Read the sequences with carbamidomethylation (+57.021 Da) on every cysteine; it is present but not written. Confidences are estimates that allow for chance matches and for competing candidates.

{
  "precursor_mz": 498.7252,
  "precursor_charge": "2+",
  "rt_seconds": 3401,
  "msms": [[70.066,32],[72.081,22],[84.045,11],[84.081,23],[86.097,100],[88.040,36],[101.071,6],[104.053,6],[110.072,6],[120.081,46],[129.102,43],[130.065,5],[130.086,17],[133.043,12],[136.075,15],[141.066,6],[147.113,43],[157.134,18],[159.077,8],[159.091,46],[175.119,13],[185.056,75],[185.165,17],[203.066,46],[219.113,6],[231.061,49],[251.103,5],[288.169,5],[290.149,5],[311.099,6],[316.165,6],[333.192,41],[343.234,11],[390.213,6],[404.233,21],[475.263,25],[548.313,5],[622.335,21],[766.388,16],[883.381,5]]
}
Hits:
1. DDGSFAAWK, probability 0.99
Mods: none | Molecular formula: C45H61N11O15 | Calculated mass: 995.4349 Da | Precursor error: +1.0 ppm | Bonds covered: 6 of 8 | From protein: Uncharacterized protein (DPMN_187128, A0A9D4DMR7) | Position in protein: 293-301 | Taxon: Dreissena polymorpha | Precursor neutral mass: 995.436 Da | Order not fixed by the main ion series: G3-S4
Fragment matches: 147.113 y1, 333.192 y2, 404.233 y3, 475.263 y4, 622.335 y5, 766.388 y7, 231.061 b2, 129.102 y1-H2O, 130.086 y1-NH3, 316.165 y2-NH3, 88.040 a1, 203.066 a2, 219.113 int. FA, 290.149 int. FAA, 84.081 imm(K-NH3), 120.081 imm(F), 159.091 imm(W)

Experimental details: Taxonomy: Dreissena polymorpha. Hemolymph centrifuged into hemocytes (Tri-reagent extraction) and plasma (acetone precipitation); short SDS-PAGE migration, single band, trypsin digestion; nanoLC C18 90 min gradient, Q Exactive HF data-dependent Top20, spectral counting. The protein sample was treated with trypsin for digestion. Acquired on Q Exactive HF.